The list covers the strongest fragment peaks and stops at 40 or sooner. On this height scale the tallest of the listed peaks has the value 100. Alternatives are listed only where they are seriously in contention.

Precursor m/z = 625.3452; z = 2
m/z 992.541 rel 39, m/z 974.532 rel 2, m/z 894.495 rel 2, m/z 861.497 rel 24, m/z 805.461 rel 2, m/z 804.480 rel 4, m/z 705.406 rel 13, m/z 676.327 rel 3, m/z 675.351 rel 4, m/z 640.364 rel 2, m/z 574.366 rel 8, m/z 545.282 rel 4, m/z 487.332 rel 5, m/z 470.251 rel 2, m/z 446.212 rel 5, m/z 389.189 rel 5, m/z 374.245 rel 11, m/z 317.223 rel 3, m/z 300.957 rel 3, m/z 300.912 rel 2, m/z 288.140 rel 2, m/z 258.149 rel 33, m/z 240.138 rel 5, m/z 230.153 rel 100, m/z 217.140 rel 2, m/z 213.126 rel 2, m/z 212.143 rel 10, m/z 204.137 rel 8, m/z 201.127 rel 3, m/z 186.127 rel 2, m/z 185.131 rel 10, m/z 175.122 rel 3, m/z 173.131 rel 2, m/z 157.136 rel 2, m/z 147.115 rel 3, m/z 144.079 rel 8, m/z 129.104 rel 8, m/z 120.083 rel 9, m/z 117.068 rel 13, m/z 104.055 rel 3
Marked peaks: [(147.115, "y1 +K"), (204.137, "y2 +G"), (317.223, "y3 +I"), (374.245, "y4 +G"), (487.332, "y5 +L"), (574.366, "y6 +S"), (705.406, "y7 +M"), (804.480, "y8 +V"), (861.497, "y9 +G"), (992.541, "y10 +M"), (258.149, "b2 +(cam)-SI"), (389.189, "b3 +M"), (446.212, "b4 +G"), (545.282, "b5 +V"), (676.327, "b6 +M"), (129.104, "y1-H2O"), (186.127, "y2-H2O"), (974.532, "y10-H2O"), (240.138, "b2-H2O"), (117.068, "a1"), (230.153, "a2"), (173.131, "int. SL-CO"), (201.127, "int. SL"), (288.140, "int. MGV"), (104.055, "imm(M)")]
ID: (cam)-SIMGVMSLGIGK
Confidence in the match: medium
Precursor neutral mass: 1248.676 Da

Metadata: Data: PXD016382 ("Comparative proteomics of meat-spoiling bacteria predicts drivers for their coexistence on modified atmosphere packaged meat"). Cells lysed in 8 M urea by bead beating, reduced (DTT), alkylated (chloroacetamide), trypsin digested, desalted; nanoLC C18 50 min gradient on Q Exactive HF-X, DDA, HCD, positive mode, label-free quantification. Experimental condition: material: bacterial cells; medium: meat simulation medium; time: exponential growth phase. Cleavage enzyme: trypsin. MS/MS on Q Exactive HF-X, fragmentation by HCD.